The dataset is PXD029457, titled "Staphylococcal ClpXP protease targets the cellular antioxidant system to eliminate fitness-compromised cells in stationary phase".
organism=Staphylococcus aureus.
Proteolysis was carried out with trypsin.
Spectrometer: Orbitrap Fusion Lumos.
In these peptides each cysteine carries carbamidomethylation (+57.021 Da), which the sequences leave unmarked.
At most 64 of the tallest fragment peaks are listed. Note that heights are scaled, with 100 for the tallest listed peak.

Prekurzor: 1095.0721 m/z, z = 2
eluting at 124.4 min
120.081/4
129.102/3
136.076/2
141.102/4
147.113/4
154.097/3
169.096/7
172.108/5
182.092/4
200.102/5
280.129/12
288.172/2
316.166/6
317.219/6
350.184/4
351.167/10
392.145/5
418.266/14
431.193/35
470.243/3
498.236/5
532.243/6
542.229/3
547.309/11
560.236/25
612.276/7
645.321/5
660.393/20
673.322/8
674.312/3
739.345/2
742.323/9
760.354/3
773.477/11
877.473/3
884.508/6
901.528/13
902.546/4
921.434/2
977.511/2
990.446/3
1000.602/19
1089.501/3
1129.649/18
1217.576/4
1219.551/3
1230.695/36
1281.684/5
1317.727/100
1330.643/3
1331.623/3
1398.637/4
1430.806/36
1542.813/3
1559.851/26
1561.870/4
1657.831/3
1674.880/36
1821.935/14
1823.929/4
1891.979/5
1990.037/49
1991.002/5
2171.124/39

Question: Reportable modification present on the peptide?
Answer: No reportable modification.

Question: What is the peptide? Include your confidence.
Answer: {"QAPAFDELSTEVQILETGIK": "almost certain"}

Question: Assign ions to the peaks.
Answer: [(1317.727, "y12+"), (1990.037, "y18+"), (1230.695, "y11+"), (1674.880, "y15+"), (1430.806, "y13+"), (431.193, "internal PAFD"), (1559.851, "y14+"), (560.236, "internal PAFDE"), (660.393, "y6+"), (1000.602, "y9+"), (1129.649, "y10+"), (1821.935, "y16+"), (418.266, "y4+"), (901.528, "y8+"), (280.129, "b3-NH3+"), (547.309, "y5+"), (773.477, "y7+"), (351.167, "b4-NH3+"), (673.322, "internal PAFDEL"), (169.096, "internal AP"), (612.276, "b6-H2O+"), (317.219, "y3+"), (884.508, "y8-NH3+"), (316.166, "internal PAF"), (200.102, "b2+"), (172.108, "a2+"), (392.145, "internal FDE"), (498.236, "b5-NH3+"), (182.092, "b2-H2O+"), (141.102, "internal AP-CO"), (147.113, "y1+"), (350.184, "b4-H2O+"), (120.081, "immonium F"), (1542.813, "y14-NH3+"), (129.102, "y1-H2O+")]

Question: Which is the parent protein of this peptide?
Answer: ATP synthase subunit beta (atpD, P63679), residues 118 to 137.

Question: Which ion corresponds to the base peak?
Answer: The peak at m/z 1317.727 comes from y12+, that is, the last 12 residues (STEVQILETGIK), charge 1+.

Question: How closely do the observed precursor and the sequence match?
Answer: From the calculated m/z, 1095.0704, an error of +1.5 ppm follows.